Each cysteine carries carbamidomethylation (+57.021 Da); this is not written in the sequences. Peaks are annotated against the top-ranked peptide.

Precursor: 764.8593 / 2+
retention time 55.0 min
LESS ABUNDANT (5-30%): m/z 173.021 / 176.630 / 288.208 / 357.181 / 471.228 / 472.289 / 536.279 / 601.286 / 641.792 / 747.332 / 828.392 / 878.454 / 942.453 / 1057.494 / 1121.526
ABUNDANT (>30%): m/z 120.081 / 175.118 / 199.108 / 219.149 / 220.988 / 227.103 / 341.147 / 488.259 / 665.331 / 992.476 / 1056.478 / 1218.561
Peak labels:
y1 +R 175.118
y2 +I 288.208
y4 +TM(ox) 536.279
y5 +E 665.331
y6 +Y 828.392
y7 +N 942.453
y8 +N 1056.478
y10 2+ +PE 641.792
y4-CH4SO 472.289
y8-CH4SO 992.476
y9-CH4SO 1121.526
a2 219.149
internal PE-CO 199.108
internal PE 227.103
internal PEN 341.147
Imm-F 120.081
Best candidate: FVPENNYETM(ox)IR
Conf.: high
Elemental formula: C67H101N17O22S
Calculated mass: 1527.7028 Da
Precursor mass error: +0.8 ppm
Intensity explained: 70%
Bond coverage: 8 of 11
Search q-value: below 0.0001
Protein match: Cps2T (cps2T, Q9ZII4)
Position in protein: 227-238
Organism: Streptococcus pneumoniae

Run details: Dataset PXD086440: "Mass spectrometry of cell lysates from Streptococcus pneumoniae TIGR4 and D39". Species listed for the study: Streptococcus pneumoniae TIGR4 and Streptococcus pneumoniae D39. Recorded for this sample: strain: D39; genotype: wild type; material: cell lysate; extract: size-exclusion fractions 4-5, >10 kDa, SDS-PAGE band. Proteolysis: trypsin. Data were collected on Q Exactive HF.